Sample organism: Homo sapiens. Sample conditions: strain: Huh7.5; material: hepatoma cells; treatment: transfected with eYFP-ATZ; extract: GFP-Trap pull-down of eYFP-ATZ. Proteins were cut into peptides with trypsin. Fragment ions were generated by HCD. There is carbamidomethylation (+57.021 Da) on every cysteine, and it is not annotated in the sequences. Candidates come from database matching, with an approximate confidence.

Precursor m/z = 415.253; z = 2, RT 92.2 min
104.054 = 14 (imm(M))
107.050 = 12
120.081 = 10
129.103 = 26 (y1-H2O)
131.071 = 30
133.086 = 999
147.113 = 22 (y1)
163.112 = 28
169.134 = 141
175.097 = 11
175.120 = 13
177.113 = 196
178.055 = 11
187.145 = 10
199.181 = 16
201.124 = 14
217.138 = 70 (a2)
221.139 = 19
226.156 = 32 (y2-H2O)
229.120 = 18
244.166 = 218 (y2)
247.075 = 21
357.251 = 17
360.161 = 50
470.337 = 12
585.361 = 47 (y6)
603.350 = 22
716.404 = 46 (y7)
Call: IMAAAKPK
Match probability: 0.98
Matched intensity: 22%
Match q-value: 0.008
Protein's organism: Homo sapiens